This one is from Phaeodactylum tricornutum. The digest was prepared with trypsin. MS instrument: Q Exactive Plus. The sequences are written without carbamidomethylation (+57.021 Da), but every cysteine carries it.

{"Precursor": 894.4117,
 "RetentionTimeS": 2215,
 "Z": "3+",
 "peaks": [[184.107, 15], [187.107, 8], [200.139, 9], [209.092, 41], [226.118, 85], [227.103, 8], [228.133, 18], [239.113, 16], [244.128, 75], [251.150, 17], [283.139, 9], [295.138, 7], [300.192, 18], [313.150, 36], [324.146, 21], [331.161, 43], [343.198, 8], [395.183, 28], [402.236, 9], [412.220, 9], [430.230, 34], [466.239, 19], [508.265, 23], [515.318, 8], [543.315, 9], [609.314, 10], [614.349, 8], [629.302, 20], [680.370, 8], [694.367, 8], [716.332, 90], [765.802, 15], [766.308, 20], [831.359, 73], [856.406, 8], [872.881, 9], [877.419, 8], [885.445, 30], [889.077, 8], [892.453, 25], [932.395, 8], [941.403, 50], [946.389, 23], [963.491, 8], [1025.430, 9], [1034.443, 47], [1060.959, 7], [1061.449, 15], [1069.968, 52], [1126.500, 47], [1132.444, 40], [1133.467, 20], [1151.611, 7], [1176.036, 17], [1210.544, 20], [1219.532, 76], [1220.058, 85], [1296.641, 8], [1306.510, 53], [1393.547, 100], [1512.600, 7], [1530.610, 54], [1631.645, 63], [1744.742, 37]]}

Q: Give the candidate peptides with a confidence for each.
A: {"DKSVIAWHLTHSSSGEDDSYGYAR": "99%"}

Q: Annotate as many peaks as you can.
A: y13 at 1393.547, y6 at 716.332, b2-H2O at 226.118, y22++ at 1219.532, b2 at 244.128, y7 at 831.359, y15 at 1631.645, y14 at 1530.610, y12 at 1306.510, y19++ at 1069.968, y17++ at 941.403, y20++ at 1126.500, y18++ at 1034.443, b3 at 331.161, y10 at 1132.444, y16 at 1744.742, b3-H2O at 313.150, b4 at 430.230, internal-AWH at 395.183, internal-IAWH at 508.265, y8 at 946.389, internal-WH at 324.146, y5 at 629.302, y22-H2O++ at 1210.544, y14++ iso1 at 766.308, y4 at 466.239, internal-SVI at 300.192, y21++ at 1176.036, internal-HL at 251.150, internal-TH at 239.113, y14++ at 765.802, y19-NH3++ at 1061.449, b4-H2O at 412.220, y18-H2O++ at 1025.430, a4 at 402.236, y16++ at 872.881, b5 at 543.315, y17-H2O++ at 932.395, internal-SV at 187.107, b6 at 614.349, a5 at 515.318, b2-NH3 at 227.103, y14-H2O at 1512.600, y19-H2O++ at 1060.959, b10 at 1151.611

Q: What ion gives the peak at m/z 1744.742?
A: The ion observed at m/z 1744.742 is y16. It represents the last 16 residues (LTHSSSGEDDSYGYAR), charge 1+.

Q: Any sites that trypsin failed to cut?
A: Total missed: 1 (after K2).